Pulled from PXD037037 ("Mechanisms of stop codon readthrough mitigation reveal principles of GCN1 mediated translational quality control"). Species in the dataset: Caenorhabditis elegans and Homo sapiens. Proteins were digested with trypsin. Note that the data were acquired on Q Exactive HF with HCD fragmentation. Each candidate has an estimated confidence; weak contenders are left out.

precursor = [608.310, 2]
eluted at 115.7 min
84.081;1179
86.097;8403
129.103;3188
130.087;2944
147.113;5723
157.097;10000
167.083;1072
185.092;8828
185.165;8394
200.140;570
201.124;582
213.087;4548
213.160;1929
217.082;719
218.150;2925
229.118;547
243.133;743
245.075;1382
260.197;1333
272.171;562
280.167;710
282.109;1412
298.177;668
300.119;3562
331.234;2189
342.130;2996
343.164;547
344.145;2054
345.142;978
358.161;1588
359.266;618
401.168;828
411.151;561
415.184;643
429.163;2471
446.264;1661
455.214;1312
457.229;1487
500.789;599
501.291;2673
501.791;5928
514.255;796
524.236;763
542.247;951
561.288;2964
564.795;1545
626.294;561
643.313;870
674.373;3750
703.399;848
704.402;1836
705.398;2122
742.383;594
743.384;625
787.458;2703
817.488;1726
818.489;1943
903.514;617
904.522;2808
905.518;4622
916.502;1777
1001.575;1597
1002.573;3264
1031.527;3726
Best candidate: SPDELIDDLAK [confident, 99%]
Modifications: none
Formula: C52H86N12O21
Theoretical neutral mass: 1214.6030 Da
Intensity explained: 66%
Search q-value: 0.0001
Protein: Nuclear anchorage protein 1 (anc-1, Q9N4M4)
Fragment ions: [(147.11, "y1"), (218.15, "y2"), (331.23, "y3"), (446.26, "y4"), (561.29, "y5"), (674.37, "y6"), (787.46, "y7"), (916.50, "y8"), (1031.53, "y9"), (564.80, "y10^2+"), (185.09, "b2"), (300.12, "b3"), (429.16, "b4"), (542.25, "b5"), (129.10, "y1-H2O"), (130.09, "y1-NH3"), (200.14, "y2-H2O"), (201.12, "y2-NH3"), (167.08, "b2-H2O"), (282.11, "b3-H2O"), (411.15, "b4-H2O"), (524.24, "b5-H2O"), (157.10, "a2"), (401.17, "a4"), (514.26, "a5"), (213.09, "internal PD"), (217.08, "internal DE-CO"), (229.12, "internal ID"), (243.13, "internal EL"), (245.08, "internal DE"), (342.13, "internal PDE"), (344.15, "internal IDD"), (358.16, "internal DEL"), (415.18, "internal DDLA"), (455.21, "internal PDEL"), (457.23, "internal LIDD"), (84.08, "Imm-K-NH3"), (86.10, "Imm-L/I")]